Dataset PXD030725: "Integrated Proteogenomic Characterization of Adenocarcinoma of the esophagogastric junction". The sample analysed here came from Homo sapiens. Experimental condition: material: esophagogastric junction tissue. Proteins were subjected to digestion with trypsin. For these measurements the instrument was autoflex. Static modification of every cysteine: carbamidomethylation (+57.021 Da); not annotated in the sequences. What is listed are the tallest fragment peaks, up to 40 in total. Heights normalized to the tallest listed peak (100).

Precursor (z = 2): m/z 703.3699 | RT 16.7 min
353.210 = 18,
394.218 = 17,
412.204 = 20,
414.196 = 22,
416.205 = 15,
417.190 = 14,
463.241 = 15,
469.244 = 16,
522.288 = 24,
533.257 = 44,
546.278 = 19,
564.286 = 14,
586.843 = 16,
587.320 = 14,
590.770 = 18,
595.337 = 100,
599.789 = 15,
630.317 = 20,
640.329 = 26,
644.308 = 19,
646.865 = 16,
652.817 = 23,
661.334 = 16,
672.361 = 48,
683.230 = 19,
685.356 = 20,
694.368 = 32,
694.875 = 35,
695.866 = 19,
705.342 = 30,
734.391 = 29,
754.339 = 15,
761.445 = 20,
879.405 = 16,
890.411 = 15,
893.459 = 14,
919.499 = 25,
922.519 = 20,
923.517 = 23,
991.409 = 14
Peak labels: 469.244 -> y4-H2O+; 564.286 -> b11-H2O++; 595.337 -> y11++; 630.317 -> b12++; 672.361 -> y6+; 694.368 -> precursor-H2O++; 694.875 -> precursor-NH3++; 734.391 -> b7+; 919.499 -> b9+; 922.519 -> y8+
Peptide matches: {"DTPGLHIGKPENK": "fairly confident"}
PTMs: none; Chemical formula: C61H100N18O20; Theoretical neutral mass: 1404.7361 Da; Explained intensity: 37%; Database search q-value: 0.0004; From protein: Short/branched chain specific acyl-CoA dehydrogenase, mitochondrial (ACADSB, P45954); Observed mass: 1404.725 Da